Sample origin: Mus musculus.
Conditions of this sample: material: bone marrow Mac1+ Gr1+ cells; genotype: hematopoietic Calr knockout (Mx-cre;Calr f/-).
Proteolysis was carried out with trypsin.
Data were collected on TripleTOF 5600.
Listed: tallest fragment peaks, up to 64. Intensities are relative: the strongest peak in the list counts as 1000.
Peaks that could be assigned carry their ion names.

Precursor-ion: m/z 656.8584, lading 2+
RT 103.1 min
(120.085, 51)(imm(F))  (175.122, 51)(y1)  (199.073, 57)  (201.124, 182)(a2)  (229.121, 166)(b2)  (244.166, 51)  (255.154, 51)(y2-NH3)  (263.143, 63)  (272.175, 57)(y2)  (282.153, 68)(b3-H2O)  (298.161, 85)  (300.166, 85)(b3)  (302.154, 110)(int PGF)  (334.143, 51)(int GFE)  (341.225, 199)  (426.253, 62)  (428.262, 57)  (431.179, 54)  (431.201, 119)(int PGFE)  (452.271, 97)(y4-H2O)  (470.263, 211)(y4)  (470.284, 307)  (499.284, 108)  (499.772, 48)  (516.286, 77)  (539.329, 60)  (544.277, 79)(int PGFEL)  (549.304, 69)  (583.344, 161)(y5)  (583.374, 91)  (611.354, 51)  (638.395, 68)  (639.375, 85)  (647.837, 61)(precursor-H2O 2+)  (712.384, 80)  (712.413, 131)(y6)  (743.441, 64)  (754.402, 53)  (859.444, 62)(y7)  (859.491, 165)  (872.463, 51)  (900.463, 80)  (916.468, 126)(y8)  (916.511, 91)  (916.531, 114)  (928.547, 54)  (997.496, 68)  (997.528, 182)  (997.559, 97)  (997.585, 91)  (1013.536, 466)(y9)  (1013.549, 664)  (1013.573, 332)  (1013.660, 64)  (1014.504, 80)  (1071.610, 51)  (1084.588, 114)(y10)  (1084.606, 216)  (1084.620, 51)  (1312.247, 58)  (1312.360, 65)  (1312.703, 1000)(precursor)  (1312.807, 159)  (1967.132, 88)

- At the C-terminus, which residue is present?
  That is arginine (R).

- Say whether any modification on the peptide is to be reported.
  No, none.

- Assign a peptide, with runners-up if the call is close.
    EVAPGFELPTPR: 0.99

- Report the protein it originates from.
  Docking protein 3 (Dok3, Q9QZK7), residues 286 to 297.

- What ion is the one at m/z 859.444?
  For m/z 859.444, the assignment is y7: the last 7 residues (FELPTPR), charge 1+.

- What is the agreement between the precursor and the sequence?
  Calculation gives m/z 656.8484, hence an error of +15.2 ppm.

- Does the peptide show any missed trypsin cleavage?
  Missed sites: 0.